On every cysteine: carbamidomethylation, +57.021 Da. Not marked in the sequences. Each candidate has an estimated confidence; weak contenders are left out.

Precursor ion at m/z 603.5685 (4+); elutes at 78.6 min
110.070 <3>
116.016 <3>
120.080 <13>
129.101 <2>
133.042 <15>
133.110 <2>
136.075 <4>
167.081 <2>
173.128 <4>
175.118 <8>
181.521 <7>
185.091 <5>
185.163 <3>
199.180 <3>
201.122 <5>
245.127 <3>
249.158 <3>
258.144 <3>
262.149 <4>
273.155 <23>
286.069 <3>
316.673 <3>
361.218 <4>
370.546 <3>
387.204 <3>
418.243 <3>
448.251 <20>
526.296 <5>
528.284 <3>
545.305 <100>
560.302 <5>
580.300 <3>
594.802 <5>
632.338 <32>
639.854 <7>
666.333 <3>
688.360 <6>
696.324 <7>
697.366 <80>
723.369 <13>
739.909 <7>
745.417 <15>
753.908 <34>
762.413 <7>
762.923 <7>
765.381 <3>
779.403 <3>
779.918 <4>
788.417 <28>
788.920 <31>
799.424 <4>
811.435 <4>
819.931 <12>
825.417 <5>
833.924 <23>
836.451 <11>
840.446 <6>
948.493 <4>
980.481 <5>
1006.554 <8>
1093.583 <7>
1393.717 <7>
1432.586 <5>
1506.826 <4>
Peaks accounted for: 175.12 -> y1 +R; 262.15 -> y2 +S; 361.22 -> y3 +V; 448.25 -> y4 +S; 545.31 -> y5 +P; 273.16 -> y5^2+; 632.34 -> y6 +S; 316.67 -> y6^2+; 745.42 -> y7 +L; 840.45 -> b8; 639.85 -> b12^2+; 1393.72 -> b13 +D; 697.37 -> b13^2+; 1506.83 -> b14 +L; 753.91 -> b14^2+; 833.92 -> b15^2+ +C; 245.13 -> y2-NH3; 528.28 -> y5-NH3; 666.33 -> b7-H2O; 688.36 -> b13-H2O^2+; 825.42 -> b15-NH3^2+; 167.08 -> int. SP-H2O; 173.13 -> int. LS-CO; 185.09 -> int. SP; 201.12 -> int. LS; 387.20 -> int. LCL; 110.07 -> immonium H; 120.08 -> immonium F; 133.04 -> immonium C(cam)
Best candidate: GAFGLHTRPLVEDLCLSPSVSR (99%)
Molecular formula: C105H171N31O32S
Error: +0.9 ppm
Matched intensity: 66%
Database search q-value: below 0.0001
Source protein: WD domain, G-beta repeat-containing protein (TGME49_228100, S8EXY8)
Residues: 1066-1087
Species: Toxoplasma gondii
Neutral mass: 2410.245 Da
Stretches of unproven order: G1-R8, P9-E12

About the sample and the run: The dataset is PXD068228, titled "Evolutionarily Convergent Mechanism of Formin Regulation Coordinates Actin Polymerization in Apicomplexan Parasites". Sampled organism(s): Toxoplasma gondii ME49. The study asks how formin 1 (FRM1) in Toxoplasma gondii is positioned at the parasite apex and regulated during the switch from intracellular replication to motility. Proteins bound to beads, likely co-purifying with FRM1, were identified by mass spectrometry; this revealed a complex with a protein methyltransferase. The sample: strain: ME49; extract: in-gel tryptic digest. Cleaved with trypsin. Instrument for these spectra: Orbitrap Eclipse.